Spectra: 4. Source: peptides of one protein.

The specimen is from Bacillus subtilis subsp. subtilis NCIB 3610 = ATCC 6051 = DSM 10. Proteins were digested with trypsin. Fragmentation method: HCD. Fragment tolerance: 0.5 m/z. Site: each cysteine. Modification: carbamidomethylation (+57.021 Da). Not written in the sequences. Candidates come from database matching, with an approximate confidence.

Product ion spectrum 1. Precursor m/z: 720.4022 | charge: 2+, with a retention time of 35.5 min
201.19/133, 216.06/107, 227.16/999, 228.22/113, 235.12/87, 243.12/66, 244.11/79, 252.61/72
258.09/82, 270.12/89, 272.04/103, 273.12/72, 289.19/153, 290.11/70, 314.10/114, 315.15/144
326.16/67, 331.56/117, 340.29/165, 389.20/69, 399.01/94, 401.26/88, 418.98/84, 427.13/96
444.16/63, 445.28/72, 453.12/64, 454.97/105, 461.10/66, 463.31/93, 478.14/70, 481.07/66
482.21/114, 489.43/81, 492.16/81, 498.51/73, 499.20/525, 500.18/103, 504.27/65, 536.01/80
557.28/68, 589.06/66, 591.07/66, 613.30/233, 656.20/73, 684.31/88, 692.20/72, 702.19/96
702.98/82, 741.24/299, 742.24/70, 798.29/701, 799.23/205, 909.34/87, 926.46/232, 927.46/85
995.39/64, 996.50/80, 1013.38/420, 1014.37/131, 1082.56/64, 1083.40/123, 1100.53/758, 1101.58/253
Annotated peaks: 289.19: y2 +NR, 499.20: y4 +PL, 613.30: y5 +N, 684.31: y6 +A, 741.24: y7 +G, 798.29: y8 +G, 926.46: y9 +Q, 1013.38: y10 +S, 1100.53: y11 +S, 227.16: b2 +IL, 340.29: b3 +I, 427.13: b4 +S, 272.04: y2-NH3, 482.21: y4-NH3, 909.34: y9-NH3, 995.39: y10-H2O, 996.50: y10-NH3, 1082.56: y11-H2O, 1083.40: y11-NH3, 500.18: y4 isotope, 742.24: y7 isotope, 799.23: y8 isotope, 927.46: y9 isotope, 1014.37: y10 isotope, 1101.58: y11 isotope
Candidate: ILISSQGGANPLNR - 0.99

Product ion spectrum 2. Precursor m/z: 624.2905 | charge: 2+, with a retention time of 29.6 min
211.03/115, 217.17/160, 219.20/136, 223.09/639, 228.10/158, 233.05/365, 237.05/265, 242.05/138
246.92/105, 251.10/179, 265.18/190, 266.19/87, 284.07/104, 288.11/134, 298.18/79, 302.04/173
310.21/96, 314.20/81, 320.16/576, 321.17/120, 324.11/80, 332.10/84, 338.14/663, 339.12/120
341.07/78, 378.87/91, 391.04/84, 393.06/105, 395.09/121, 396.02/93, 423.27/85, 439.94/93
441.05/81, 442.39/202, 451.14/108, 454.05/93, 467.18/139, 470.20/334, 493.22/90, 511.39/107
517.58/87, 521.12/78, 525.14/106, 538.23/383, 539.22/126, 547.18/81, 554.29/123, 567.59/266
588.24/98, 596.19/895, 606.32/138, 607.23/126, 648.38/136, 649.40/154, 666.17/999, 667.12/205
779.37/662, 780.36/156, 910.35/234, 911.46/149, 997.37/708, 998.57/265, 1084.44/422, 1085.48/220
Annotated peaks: 467.18: y3 +EYR, 538.23: y4 +A, 666.17: y5 +Q, 779.37: y6 +I, 997.37: y8 +SM, 1084.44: y9 +S, 251.10: b2 +YS, 521.12: y4-NH3, 233.05: b2-H2O, 451.14: b4-H2O, 223.09: a2, 320.16: y2-H2O or b3-H2O, 338.14: y2 or b3, 910.35: b8 or y7, 539.22: y4 isotope, 667.12: y5 isotope, 780.36: y6 isotope, 1085.48: y9 isotope
Candidate: YSSMIQAEYR - 0.99

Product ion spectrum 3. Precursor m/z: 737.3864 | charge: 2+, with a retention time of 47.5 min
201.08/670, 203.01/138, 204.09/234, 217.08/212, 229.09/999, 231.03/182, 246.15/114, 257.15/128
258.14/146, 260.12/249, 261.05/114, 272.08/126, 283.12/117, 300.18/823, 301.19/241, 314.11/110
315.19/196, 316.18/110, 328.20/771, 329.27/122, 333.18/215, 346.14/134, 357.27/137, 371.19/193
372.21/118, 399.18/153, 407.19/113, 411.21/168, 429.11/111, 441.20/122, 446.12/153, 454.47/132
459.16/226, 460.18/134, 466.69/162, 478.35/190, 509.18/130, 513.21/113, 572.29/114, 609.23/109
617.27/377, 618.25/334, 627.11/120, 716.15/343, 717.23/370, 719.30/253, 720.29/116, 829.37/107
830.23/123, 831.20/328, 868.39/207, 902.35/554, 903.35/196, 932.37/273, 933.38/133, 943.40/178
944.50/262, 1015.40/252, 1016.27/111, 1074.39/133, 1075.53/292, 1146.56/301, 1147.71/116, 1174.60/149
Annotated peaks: 260.12: y2 +IK, 717.23: y6, 831.20: y7 +N, 902.35: y8 +A, 1015.40: y9 +I, 1146.56: y10 +M, 229.09: b2 +DL, 328.20: b3 +V, 459.16: b4 +M, 572.29: b5 +I, 371.19: y3-H2O, 441.20: b4-H2O, 201.08: a2, 300.18: a3, 943.40: a9, 903.35: y8 isotope, 1016.27: y9 isotope, 1147.71: y10 isotope
Candidate: DLVMIANDVNEIK - 0.99

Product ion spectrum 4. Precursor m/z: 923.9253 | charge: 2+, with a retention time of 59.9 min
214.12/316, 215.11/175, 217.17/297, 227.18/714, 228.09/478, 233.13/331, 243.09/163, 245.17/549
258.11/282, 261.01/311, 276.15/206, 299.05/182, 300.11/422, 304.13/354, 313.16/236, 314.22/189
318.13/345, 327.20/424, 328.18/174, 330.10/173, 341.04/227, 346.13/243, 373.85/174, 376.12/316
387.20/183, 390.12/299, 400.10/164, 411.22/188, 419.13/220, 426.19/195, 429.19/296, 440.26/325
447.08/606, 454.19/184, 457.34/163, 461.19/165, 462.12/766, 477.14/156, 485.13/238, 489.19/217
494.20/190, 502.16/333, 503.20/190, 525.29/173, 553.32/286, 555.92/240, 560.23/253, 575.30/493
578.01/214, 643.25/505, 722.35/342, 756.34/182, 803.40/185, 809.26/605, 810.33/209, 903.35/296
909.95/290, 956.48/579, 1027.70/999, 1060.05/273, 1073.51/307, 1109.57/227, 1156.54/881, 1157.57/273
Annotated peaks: 276.15: y2 +EK, 462.12: y4 +GE, 575.30: y5 +L, 722.35: y6 +F, 809.26: y7 +S, 956.48: y8 +F, 1027.70: y9 +A, 1156.54: y10 +E, 318.13: b3 +TTD, 447.08: b4 +E, 258.11: y2-H2O, 387.20: y3-H2O, 300.11: b3-H2O, 429.19: b4-H2O, 560.23: b5-H2O, 419.13: a4, 810.33: y7 isotope, 1157.57: y10 isotope
Candidate: TTDEMLEAFSFLGEEK - 0.99

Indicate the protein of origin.
DNA polymerase III PolC-type (polC, P13267).

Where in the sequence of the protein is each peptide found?
YSSMIQAEYR (145-154), DLVMIANDVNEIK (308-320), ILISSQGGANPLNR (750-763), TTDEMLEAFSFLGEEK (773-788).

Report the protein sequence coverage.
Of 1437 residues, they cover 53 (4%).